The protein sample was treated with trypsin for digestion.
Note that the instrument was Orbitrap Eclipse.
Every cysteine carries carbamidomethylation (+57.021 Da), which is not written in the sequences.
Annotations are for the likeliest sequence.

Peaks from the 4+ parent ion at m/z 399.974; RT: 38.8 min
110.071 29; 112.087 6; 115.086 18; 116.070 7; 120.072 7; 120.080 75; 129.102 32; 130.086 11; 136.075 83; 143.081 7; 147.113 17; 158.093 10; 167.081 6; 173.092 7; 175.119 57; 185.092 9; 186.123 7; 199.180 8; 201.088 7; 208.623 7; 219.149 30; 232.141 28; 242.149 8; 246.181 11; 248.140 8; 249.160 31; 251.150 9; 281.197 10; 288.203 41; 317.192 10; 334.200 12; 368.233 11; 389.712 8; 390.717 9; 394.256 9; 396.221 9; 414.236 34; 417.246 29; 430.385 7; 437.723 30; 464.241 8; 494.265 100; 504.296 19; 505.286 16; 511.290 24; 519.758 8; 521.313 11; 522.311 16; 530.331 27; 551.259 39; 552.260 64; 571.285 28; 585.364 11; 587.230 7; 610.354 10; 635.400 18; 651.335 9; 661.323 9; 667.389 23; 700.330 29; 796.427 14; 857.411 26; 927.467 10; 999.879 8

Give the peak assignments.
m/z 175.119: y1
m/z 288.203: y2
m/z 417.246: y3
m/z 661.323: y5
m/z 437.723: y7^2+
m/z 494.265: y8^2+
m/z 186.123: b2
m/z 414.236: b4
m/z 511.290: b5
m/z 610.354: b6
m/z 158.093: y1-17
m/z 857.411: y7-17
m/z 281.197: b3-18
m/z 396.221: b4-18
m/z 112.087: Imm-R-17

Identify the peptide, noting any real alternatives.
GKLDPVIGREDEIR
Probability: 99%
Close rivals: none

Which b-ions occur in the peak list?
b2, b4, b5 and b6.

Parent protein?
Heat shock protein 101, putative (TGME49_257990, S8GLC5), residues 174 to 187.

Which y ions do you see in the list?
y1, y2, y3, y5, y7 and y8.